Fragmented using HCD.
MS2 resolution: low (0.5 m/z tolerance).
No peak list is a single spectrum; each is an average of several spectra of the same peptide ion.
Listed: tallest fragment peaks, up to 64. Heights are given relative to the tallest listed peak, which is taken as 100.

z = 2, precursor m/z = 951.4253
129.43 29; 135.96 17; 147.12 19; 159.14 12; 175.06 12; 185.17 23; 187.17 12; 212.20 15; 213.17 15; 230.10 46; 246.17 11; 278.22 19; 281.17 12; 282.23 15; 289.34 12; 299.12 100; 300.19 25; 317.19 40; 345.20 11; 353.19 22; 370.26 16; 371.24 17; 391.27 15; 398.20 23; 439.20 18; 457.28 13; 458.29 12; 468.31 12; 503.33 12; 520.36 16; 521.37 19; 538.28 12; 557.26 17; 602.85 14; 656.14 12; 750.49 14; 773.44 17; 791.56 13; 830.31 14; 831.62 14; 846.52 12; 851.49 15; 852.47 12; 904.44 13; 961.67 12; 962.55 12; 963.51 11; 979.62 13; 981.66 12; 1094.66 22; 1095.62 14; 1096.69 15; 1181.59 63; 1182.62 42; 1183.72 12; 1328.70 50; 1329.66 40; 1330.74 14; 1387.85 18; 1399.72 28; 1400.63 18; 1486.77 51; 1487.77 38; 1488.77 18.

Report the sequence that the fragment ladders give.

The precursor has m/z 951.4253 and charge 2+, which gives a neutral mass of 1900.836 Da.

y-ion series, C-terminus onward, starting at 19.018 (water plus a proton):
y1 147.12: +128.10 = K/Q
y2 278.22: +131.10 = M
y3 391.27: +113.05 = L/I
y4 520.36: +129.09 = E
y6 750.49: +230.13 = a gap, perhaps D + D, or E + T, or M + V
y7 851.49: +101.00 = T
y8 979.62: +128.13 = K/Q
y9 1094.66: +115.04 = D
y10 1181.59: +86.93 = S
y11 1328.70: +147.11 = F
y12 1399.72: +71.02 = A
y13 1486.77: +87.05 = S
From the final y ion to the whole peptide (MH+): 415.07 = an open gap

The b series goes from the N-terminus, and its starting value is a proton (1.007):
b2 230.10: +229.09 = a gap, perhaps D + N, or K/Q + T
b3 317.19: +87.09 = S
b? 503.33: +186.14 = a gap, perhaps W, or A + D, or E + G, or S + V

Given the precursor mass, the b ion at 317.19 and the y ion at 1486.77 break bonds that are 98.89 apart: V

Result: <229.09>SVSAFSD(K/Q)T<230.13>ELM(K/Q), incomplete where a mass is shown. Each L may be isoleucine.

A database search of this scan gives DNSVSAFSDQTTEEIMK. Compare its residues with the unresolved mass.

The gap of 229.09 is DN, calculated 229.070.
The gap of 230.13 is TE, calculated 230.090.
Calculated mass 1900.836 Da; observed 1900.836 Da.

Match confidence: firm
Peak assignments:
299.12,b3-H2O
1181.59,y10
1486.77,y13
1328.70,y11
230.10,b2
1182.62,y10+i
1329.66,y11+i
317.19,b3
1487.77,y13+i
1399.72,y12
398.20,b4-H2O
1094.66,y9
147.12,y1
278.22,y2
1400.63,y12+i
557.26,b6-NH3
520.36,y4
851.49,y7
213.17,b2-NH3
212.20,b2-H2O
391.27,y3
750.49,y6
1095.62,y9+i
979.62,y8
962.55,y8-NH3
503.33,b5